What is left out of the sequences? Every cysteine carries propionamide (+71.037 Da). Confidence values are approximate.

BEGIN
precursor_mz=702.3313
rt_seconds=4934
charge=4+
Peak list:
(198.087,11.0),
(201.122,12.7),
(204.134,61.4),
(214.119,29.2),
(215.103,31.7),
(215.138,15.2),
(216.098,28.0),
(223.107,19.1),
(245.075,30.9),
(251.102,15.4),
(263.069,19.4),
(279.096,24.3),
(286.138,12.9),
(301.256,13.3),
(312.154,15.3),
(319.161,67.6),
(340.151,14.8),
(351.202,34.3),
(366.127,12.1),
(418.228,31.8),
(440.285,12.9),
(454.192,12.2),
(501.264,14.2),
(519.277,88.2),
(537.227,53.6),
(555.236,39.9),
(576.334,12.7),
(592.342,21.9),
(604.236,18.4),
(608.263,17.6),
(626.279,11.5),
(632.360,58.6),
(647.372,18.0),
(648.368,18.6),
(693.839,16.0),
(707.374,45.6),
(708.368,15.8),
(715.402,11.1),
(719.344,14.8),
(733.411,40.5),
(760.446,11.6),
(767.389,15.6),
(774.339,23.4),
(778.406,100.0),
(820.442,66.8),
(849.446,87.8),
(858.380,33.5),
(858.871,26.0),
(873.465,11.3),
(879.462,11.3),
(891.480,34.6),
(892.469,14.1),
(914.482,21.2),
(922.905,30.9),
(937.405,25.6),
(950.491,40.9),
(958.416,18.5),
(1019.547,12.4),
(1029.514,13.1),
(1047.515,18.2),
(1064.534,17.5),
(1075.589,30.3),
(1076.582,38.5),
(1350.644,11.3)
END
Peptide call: YDSTHGLYKGDVTFDEASSTLTVDGK
Match confidence: likely
Next best: YDSTHGLYKGDVTFDESASTLTVDGK - unlikely
Two adjacent residues could be the other way round.
Observed mass: 2805.296 Da
Annotation for the leading candidate: 204.134 = y2, 251.102 = a2, 279.096 = b2, 319.161 = y3, 366.127 = b3, 418.228 = y4, 501.264 = y5-H2O, 519.277 = y5, 604.236 = b5, 632.360 = y6, 715.402 = y7-H2O, 733.411 = y7, 774.339 = b7, 820.442 = y8, 937.405 = b8, 1064.534 = y20-H2O 2+

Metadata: The sample: method: Q Exactive HF. Proteolysis: trypsin. Fragmentation | HCD.